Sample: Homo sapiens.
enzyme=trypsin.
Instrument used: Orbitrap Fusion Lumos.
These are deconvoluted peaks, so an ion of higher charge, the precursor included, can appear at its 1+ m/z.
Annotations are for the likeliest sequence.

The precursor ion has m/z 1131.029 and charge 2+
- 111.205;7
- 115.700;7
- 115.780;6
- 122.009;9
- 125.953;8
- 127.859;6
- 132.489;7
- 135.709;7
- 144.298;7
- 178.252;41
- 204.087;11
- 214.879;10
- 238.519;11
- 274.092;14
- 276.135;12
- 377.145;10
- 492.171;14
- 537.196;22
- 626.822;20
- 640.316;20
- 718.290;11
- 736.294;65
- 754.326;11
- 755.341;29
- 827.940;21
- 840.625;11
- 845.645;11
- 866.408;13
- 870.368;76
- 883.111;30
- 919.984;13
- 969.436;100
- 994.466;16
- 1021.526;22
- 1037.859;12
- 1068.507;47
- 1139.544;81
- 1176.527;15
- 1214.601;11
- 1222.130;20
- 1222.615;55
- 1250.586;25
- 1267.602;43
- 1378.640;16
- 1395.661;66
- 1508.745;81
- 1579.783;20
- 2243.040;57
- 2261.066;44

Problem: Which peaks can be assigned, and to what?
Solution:
- 640.316: y6
- 755.341: y7
- 870.368: y8
- 969.436: y9
- 1068.507: y10
- 1139.544: y11
- 1267.602: y12
- 1395.661: y13
- 1508.745: y14
- 1579.783: y15
- 276.135: b2
- 866.408: b7
- 994.466: b8
- 1250.586: y12-NH3
- 1378.640: y13-NH3
- 537.196: b4-NH3
- 736.294: b6-NH3
- 1176.527: b10-NH3
- 2261.066: precursor

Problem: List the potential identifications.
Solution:
1. QFYDQALQQAVVDDDANNAK[Label:13C(6)15N(2)] [99%]

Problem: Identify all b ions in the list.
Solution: b2, b7 and b8.